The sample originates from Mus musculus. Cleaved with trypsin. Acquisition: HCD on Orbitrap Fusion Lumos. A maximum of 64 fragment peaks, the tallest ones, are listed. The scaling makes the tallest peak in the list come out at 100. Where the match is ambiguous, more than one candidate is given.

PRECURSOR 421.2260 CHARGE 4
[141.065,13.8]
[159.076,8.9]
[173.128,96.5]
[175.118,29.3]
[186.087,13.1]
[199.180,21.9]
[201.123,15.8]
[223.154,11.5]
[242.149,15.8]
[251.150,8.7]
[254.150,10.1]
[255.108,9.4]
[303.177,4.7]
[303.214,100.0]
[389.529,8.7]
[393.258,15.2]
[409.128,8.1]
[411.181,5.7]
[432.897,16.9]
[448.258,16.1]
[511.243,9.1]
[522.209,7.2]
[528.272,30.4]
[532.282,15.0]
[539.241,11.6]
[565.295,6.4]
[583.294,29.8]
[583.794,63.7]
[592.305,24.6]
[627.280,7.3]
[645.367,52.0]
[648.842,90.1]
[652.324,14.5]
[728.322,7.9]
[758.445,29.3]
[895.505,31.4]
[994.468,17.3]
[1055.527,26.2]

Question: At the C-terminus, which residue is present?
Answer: That is arginine (R).

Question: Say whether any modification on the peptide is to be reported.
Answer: Yes. Modification list: carbamidomethylation on C8.

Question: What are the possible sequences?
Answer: GGASIIQC(+57.02)HILNDKR (confident, 99%)

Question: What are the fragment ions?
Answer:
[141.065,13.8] int. AS-H2O
[159.076,8.9] int. AS
[173.128,96.5] int. SI-CO
[175.118,29.3] y1
[186.087,13.1] b3
[199.180,21.9] n/a
[201.123,15.8] int. SI
[223.154,11.5] int. HI-CO
[242.149,15.8] int. IQ
[251.150,8.7] int. HI
[254.150,10.1] n/a
[255.108,9.4] b4-H2O
[303.177,4.7] n/a
[303.214,100.0] y2
[389.529,8.7] n/a
[393.258,15.2] n/a
[409.128,8.1] n/a
[411.181,5.7] int. C(+57.02)HI
[432.897,16.9] y10 3+
[448.258,16.1] y7 2+
[511.243,9.1] n/a
[522.209,7.2] n/a
[528.272,30.4] y8 2+
[532.282,15.0] y4
[539.241,11.6] int. IQC(+57.02)H
[565.295,6.4] n/a
[583.294,29.8] y9-H2O 2+
[583.794,63.7] y9-NH3 2+
[592.305,24.6] y9 2+
[627.280,7.3] n/a
[645.367,52.0] y5
[648.842,90.1] y10 2+
[652.324,14.5] n/a
[728.322,7.9] n/a
[758.445,29.3] y6
[895.505,31.4] y7
[994.468,17.3] n/a
[1055.527,26.2] y8

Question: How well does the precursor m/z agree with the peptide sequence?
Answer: That is an error of +1.1 ppm, since the calculated m/z is 421.2255.

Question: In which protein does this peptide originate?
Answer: WD repeat-containing protein 48 (Wdr48, Q8BH57), residues 359 to 373.